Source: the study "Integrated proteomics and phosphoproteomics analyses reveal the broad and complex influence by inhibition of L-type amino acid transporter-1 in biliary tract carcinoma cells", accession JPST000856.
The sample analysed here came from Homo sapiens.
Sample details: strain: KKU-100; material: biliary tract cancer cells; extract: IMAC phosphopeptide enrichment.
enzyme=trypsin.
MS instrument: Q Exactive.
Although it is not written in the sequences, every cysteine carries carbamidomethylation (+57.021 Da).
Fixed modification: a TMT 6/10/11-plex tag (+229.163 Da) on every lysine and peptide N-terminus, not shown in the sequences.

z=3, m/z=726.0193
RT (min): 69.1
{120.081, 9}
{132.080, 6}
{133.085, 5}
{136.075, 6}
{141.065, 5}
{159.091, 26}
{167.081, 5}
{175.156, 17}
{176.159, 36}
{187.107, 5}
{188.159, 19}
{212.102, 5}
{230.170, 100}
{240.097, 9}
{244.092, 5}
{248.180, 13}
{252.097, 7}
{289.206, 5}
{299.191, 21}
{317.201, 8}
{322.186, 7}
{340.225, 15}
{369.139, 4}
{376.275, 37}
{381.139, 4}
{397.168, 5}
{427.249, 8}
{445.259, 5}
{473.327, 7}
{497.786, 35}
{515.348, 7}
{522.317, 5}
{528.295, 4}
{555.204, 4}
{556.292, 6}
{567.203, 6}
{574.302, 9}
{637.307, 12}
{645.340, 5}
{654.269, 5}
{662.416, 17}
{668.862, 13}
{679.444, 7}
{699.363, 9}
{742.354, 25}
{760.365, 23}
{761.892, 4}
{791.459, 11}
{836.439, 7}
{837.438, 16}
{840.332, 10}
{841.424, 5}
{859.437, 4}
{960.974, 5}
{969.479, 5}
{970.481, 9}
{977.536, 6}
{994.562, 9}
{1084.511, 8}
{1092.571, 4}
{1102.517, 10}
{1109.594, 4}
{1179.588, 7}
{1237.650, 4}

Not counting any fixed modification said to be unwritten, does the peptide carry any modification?
Yes. To report: phosphorylation on S1.

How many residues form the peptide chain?
The peptide has 13 residues.

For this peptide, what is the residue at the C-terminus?
K, that is, lysine.

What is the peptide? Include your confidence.
S(ph)QEADVQDWEFRK
Certainty: confident

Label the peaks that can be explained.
{"120.08": "immonium F", "159.09": "immonium W", "230.17": "tag ion", "340.23": "y3^2", "376.28": "y1", "397.17": "b1", "427.25": "b2-H3PO4", "497.79": "y5^2", "515.35": "y2-NH3", "556.29": "b3-H3PO4", "654.27": "b3", "662.42": "y3-NH3", "668.86": "y8^2", "679.44": "y3", "742.35": "b5-H3PO4", "761.89": "y10^2", "791.46": "y4-NH3", "840.33": "b5", "841.42": "b6-H3PO4", "969.48": "b7-H3PO4", "977.54": "y5-NH3", "994.56": "y5", "1084.51": "b8-H3PO4", "1092.57": "y6-NH3", "1109.59": "y6", "1237.65": "y7"}

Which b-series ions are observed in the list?
b1, b3 and b5.

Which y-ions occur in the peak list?
y1, y3, y5, y6, y7, y8 and y10.

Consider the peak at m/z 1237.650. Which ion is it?
The m/z 1237.650 peak is y7, meaning the last 7 residues (QDWEFRK), charge 1+.

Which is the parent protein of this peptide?
182 kDa tankyrase-1-binding protein (TNKS1BP1, Q9C0C2), residues 836 to 848.